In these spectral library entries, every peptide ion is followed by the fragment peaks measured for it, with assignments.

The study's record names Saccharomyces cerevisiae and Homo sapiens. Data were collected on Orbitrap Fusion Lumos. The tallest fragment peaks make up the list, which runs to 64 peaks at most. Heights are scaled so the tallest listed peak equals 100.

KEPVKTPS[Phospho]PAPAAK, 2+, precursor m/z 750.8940
129.102	31 y1-H2O+
136.062	33
147.113	11 y1+
152.057	32
171.150	8
180.088	6
218.150	6 y2+
240.135	25 b2-H2O+
250.094	6
258.145	8 b2+
306.049	14
312.050	8
325.225	11 internal PVK
330.061	6
357.250	6
386.241	34 y4+
426.272	9 a4+
454.268	7 b4+
551.755	7
554.332	30 y6+
573.341	24 y12-H3PO4++
582.362	10 b5+
587.277	14
613.323	7 y12-H2O++
622.329	47 y12++
628.856	12 b13-H3PO4++
637.861	7 y13-H3PO4++
638.364	8 y13-H3PO4++ isotope
642.793	6
644.350	6
644.832	6
647.390	10
652.379	9
652.860	64
661.866	9
677.846	11 b13++
683.410	11 b6+
686.849	6 y13++
692.839	6
692.904	12
693.335	8
693.405	13
693.822	12
701.847	81
701.910	100 p-H3PO4++
710.851	7
710.917	6
720.406	24 y8-H3PO4+
741.892	17 p-H2O++
793.372	7
818.383	23 y8+
821.453	10 y9-H3PO4+
849.486	13 b8-H3PO4+
919.434	15 y9+
948.473	6
949.552	8 y10-H3PO4+
1017.580	10 b10-H3PO4+
1019.464	12
1046.448	6
1047.526	10 y10+
1115.557	6 b10+
1145.675	17 y12-H3PO4+
1173.542	8
1243.650	27 y12+
ID confidence: 0.99

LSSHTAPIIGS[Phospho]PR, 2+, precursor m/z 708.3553
129.102	19
136.062	40
136.076	4
143.118	7
152.057	63
155.082	7
175.119	7 y1+
177.927	5
178.276	11
198.505	4
199.072	5
225.098	5 internal SH
227.067	5
227.104	7
239.114	6 internal HT
272.172	61 y2+
312.050	15
314.098	8
330.061	11
356.190	5
397.219	10 a4+
398.215	5 y4-H3PO4+
407.207	5 b4-H2O+
425.216	9 b4+
508.250	16 b5-H2O+
515.790	8 y10-H3PO4++
526.262	15 b5+
547.261	5
550.804	6
558.872	5
561.279	7
564.786	7 y10++
579.290	19 b6-H2O+
581.110	5
597.300	32 b6+
600.627	7
641.360	8
650.363	33
659.368	100 p-H3PO4++
699.351	15 p-H2O++
699.852	18 p-H2O++ isotope
721.436	58 y7-H3PO4+
787.387	7
792.471	43 y8-H3PO4+
806.969	5
807.441	6 b8+
819.412	42 y7+
831.442	8
836.375	7
846.429	5
890.449	16 y8+
893.522	32 y9-H3PO4+
928.947	11
949.410	6
977.936	9
991.500	22 y9+
1028.546	7
1046.562	18 b11-H3PO4+
ID confidence: 0.99

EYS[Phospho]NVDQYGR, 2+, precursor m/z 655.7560
129.102	4
136.061	5
136.075	10 imm(Y)
140.010	2
152.056	7
156.076	2
175.118	6 y1+
184.071	4
232.127	2
232.140	29 y2+
247.107	13
265.118	21 a2+
275.102	10 b2-H2O+
283.139	2
293.113	4 b2+
307.102	2
312.048	3
344.123	5
358.090	3
387.165	6
395.203	29 y3+
405.187	2
413.145	17
430.171	14
431.152	2
442.097	2 b3-H2O+
452.201	4
458.166	27
459.151	9
460.713	6 y8-H3PO4++
476.176	3 b4-H3PO4+
506.235	10 y4-NH3+
512.213	24
523.261	35 y4+
529.239	8
530.226	5
542.247	5 y9-H3PO4++
557.235	14
571.731	3
580.739	4
589.249	13
598.259	3
598.757	3
603.250	3
610.190	3
620.278	7 y5-H2O+
621.263	7 y5-NH3+
638.288	100 y5+
648.272	10
672.260	7
689.284	2
737.355	26 y6+
747.341	8
748.334	2
783.297	3
834.375	2 y7-NH3+
851.399	11 y7+
903.392	4
920.420	24 y8-H3PO4+
938.434	2
948.417	5
963.382	2
1018.394	9 y8+
1094.441	2
ID confidence: 0.99